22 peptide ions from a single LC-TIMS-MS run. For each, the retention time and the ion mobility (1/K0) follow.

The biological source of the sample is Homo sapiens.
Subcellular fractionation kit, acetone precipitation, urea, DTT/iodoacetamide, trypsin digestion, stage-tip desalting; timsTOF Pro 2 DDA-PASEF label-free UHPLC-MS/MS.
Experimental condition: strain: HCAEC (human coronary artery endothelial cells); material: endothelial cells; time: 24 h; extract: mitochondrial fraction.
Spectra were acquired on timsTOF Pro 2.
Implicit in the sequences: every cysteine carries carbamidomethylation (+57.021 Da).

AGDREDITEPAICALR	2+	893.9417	25.7	1.069
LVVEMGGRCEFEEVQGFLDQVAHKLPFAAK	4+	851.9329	51.6	1.026
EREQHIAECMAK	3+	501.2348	8.0	0.794
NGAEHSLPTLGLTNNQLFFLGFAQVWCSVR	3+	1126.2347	53.1	1.097
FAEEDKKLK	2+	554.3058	7.4	0.881
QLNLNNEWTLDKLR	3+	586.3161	34.6	0.867
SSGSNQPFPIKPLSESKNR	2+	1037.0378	48.2	1.201
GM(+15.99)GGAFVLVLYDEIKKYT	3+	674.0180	51.7	0.944
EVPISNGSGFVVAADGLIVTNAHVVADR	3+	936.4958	46.7	1.175
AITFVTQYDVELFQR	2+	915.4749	46.7	1.127
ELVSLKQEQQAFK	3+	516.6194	22.2	0.775
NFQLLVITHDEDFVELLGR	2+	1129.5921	51.2	1.290
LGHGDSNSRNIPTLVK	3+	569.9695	25.5	0.762
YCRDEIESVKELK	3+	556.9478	14.5	0.842
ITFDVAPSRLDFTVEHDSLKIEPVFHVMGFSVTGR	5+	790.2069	49.6	1.015
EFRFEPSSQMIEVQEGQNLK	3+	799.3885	34.9	0.908
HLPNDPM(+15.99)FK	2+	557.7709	12.0	0.869
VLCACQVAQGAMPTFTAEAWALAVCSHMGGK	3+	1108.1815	50.6	1.223
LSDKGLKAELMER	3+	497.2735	17.1	0.815
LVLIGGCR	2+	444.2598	21.5	0.812
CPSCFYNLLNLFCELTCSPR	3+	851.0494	54.3	1.043
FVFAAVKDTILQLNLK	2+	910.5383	48.0	1.178